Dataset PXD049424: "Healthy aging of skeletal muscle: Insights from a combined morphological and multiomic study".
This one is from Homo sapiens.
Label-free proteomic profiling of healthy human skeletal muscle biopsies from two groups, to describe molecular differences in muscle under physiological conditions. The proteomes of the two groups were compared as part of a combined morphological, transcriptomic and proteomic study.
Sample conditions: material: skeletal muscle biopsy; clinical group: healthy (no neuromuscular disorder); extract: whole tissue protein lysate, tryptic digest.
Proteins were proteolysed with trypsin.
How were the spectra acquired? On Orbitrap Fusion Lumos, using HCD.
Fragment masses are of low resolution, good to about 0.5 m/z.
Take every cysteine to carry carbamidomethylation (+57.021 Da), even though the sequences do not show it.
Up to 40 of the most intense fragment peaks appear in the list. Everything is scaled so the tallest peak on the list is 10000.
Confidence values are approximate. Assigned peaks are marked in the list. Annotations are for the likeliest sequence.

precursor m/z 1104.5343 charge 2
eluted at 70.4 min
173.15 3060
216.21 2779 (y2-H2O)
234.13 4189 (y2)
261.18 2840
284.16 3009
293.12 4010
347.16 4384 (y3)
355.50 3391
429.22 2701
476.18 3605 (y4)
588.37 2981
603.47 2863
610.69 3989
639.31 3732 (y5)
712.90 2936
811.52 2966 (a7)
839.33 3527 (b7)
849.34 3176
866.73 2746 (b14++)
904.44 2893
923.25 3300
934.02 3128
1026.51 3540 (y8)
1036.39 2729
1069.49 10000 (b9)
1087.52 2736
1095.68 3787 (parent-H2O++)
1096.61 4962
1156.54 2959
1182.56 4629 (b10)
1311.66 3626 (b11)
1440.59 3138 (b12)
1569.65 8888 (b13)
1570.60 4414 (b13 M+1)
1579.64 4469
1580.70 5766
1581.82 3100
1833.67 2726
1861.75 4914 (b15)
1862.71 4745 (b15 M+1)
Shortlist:
#1 (pyro)-QREVTEITEIEEEYEISK (secure, 99%)
Chemical formula: C95H150N22O38
Error: +2.7 ppm
Share of listed intensity explained: 52%
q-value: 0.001
Protein match: Titin (TTN, Q8WZ42)
Residues: 33165-33182
Taxon: Homo sapiens
Measured neutral mass: 2207.054 Da
Stretches of unproven order: Q1-I7, T8-E9, S17-K18